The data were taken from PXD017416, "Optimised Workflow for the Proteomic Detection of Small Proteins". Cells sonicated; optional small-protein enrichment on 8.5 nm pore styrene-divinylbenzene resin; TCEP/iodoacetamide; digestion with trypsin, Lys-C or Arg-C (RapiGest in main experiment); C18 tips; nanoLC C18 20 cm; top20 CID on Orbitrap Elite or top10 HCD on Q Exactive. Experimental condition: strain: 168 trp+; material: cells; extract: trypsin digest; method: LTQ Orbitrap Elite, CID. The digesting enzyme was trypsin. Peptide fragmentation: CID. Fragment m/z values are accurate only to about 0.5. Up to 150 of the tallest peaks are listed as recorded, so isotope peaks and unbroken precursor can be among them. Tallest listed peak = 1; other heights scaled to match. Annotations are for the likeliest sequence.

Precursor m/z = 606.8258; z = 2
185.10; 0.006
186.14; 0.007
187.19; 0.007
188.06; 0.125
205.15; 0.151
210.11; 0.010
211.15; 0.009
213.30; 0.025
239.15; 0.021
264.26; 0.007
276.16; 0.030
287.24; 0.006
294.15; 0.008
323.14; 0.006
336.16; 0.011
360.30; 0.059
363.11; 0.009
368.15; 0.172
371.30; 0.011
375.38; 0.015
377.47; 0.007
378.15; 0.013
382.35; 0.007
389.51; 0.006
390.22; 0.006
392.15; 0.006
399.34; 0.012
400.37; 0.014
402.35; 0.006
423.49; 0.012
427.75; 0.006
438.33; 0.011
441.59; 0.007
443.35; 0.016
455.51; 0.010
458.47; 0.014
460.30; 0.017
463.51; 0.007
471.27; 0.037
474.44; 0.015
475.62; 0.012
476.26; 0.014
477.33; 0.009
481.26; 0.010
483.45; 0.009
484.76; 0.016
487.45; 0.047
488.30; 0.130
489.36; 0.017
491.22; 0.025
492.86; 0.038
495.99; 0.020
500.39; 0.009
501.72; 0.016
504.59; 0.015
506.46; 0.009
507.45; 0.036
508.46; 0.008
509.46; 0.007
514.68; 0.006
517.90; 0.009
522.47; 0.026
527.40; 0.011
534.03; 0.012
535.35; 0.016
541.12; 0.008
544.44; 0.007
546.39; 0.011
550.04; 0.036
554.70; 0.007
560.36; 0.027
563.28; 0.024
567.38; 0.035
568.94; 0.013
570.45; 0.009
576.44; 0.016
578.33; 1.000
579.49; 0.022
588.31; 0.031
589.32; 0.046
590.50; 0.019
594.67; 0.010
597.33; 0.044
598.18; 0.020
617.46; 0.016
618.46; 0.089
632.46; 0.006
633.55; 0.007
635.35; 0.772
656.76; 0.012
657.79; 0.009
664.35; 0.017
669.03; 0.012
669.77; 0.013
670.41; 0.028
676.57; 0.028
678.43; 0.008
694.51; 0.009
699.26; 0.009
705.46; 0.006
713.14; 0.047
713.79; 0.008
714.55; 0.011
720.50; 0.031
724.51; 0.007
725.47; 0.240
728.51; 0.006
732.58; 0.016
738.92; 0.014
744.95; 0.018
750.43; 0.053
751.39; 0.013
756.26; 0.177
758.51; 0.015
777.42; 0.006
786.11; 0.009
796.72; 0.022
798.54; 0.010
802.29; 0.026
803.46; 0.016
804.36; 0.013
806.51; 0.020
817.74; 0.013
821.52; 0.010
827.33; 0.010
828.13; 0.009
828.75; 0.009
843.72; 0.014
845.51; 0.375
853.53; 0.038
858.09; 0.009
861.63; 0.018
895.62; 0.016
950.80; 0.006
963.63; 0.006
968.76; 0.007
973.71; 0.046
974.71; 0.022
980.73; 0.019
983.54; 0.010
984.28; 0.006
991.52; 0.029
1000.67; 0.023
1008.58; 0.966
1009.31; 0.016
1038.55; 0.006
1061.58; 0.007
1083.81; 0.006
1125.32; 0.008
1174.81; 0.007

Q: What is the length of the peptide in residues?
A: The peptide has 9 residues.

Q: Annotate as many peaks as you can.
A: y1 +W = 205.15; y2 +Y = 368.15; y4 +PL = 578.33; y5 +F = 725.47; y6 +Q = 853.53; b2 +IV = 213.30; b3 +F = 360.30; b4 +Q = 488.30; b5 +F = 635.35; b7 +PL = 845.51; b8 +Y = 1008.58; y1-NH3 = 188.06; y4-H2O = 560.36; b4-NH3 = 471.27; b5-NH3 = 618.46; b8-NH3 = 991.52; b4 iso1 = 489.36; y4 iso1 = 579.49

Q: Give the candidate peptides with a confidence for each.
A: IVFQFPLYW
How sure: confident
Not ruled out: none found

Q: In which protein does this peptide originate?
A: General stress protein 14 (ywrO, P80871), residues 60 to 68; the same sequence is also encoded elsewhere (other genes: 1).

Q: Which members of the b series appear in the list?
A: b2, b3, b4, b5, b7 and b8.